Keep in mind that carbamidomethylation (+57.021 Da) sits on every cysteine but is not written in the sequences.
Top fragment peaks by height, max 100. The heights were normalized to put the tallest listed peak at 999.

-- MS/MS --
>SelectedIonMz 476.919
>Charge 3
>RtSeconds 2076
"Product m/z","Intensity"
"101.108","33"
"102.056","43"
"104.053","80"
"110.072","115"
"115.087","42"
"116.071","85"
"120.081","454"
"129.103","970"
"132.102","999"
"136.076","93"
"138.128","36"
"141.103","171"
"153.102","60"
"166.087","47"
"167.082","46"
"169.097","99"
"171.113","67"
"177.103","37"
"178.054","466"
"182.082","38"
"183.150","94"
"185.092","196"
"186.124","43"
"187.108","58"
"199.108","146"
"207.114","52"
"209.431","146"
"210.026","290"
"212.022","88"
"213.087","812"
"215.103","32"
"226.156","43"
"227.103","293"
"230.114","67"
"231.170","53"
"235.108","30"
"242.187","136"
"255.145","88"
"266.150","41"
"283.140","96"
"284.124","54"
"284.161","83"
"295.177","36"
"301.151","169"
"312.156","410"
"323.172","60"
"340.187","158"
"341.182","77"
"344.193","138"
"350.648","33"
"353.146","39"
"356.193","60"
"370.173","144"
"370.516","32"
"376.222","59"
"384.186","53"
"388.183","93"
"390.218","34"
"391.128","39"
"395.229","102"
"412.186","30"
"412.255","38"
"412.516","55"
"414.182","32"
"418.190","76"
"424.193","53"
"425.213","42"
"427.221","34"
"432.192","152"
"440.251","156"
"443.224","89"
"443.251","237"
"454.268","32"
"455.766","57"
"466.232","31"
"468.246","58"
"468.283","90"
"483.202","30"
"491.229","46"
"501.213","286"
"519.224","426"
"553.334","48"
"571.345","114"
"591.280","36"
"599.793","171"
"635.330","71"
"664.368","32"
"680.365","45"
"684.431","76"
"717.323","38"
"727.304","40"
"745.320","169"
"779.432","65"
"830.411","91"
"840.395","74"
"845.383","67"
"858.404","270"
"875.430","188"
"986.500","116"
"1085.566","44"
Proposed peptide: KGDMSPELKPDVL
Assignment confidence: 99%
Alternative assignments: none in contention
PTMs: none
Chemical formula: C62H105N15O21S
Order not fixed by the main ion series: K1-G2, P6-E7, P10-D11
Assignments: 132.102 y1 | 231.170 y2 | 443.251 y4 | 571.345 y5 | 684.431 y6 | 455.766 y8^2 | 186.124 b2 | 301.151 b3 | 432.192 b4 | 519.224 b5 | 745.320 b7 | 858.404 b8 | 986.500 b9 | 599.793 b11^2 | 553.334 y5-H2O | 169.097 b2-NH3 | 283.140 b3-H2O | 284.124 b3-NH3 | 414.182 b4-H2O | 501.213 b5-H2O | 727.304 b7-H2O | 840.395 b8-H2O | 591.280 b11-NH3^2 | 101.108 a1 | 491.229 a5 | 717.323 a7 | 830.411 a8 | 312.156 PDV internal | 340.187 PEL internal | 341.182 KPD internal | 391.128 GDMS internal | 427.221 SPEL internal | 440.251 KPDV internal | 454.268 LKPD internal | 468.283 PELK internal | 680.365 PELKPD internal | 102.056 Imm-E | 104.053 Imm-M

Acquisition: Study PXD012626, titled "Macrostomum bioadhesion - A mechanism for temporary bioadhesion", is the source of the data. Sample species: Macrostomum lignano. Sample conditions: strain: DV1; material: tail tissue; extract: deglycosylated. Proteins were proteolysed with Lys-N. Spectra from Q Exactive, fragmentation method HCD.